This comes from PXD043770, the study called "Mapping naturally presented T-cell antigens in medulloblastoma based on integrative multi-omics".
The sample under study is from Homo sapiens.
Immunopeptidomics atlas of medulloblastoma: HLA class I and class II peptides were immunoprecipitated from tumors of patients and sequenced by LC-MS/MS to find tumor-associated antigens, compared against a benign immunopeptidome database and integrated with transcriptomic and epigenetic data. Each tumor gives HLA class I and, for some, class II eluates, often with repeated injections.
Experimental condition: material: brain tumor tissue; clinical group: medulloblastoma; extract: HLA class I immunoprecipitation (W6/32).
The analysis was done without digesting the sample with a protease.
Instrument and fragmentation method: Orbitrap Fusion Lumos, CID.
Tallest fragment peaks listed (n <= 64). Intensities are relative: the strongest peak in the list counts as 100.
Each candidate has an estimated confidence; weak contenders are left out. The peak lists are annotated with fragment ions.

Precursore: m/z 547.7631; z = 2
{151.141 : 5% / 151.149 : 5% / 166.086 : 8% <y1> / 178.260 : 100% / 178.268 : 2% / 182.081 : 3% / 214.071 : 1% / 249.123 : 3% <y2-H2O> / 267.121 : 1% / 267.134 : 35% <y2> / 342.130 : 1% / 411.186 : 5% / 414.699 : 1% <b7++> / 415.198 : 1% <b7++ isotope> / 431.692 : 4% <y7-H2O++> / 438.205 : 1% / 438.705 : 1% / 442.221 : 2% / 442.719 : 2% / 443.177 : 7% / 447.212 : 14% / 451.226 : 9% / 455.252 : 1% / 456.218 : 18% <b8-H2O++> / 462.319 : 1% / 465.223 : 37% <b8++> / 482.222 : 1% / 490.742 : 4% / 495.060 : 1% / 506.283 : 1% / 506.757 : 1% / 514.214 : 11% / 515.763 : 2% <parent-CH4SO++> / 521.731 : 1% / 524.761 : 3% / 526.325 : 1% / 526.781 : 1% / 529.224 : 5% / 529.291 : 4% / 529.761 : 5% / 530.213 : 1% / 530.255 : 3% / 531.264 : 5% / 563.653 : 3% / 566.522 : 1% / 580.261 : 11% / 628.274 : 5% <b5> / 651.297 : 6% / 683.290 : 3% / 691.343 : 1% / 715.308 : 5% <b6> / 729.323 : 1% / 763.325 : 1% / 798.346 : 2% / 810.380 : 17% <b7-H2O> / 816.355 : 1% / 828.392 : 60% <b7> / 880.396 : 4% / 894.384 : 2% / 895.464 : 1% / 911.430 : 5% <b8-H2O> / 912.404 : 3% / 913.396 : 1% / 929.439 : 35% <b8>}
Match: TLHM(+15.99)ESITF
Conf.: 99%
Alternative assignments: none
Mods: oxidation on M4
Formula: C48H75N11O16S
Precursor mass error: +0.2 ppm
Bonds covered: 4 of 8
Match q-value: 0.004
Protein: Platelet glycoprotein Ib alpha chain (GP1BA, P07359)
Location: 364-372
Taxon: Homo sapiens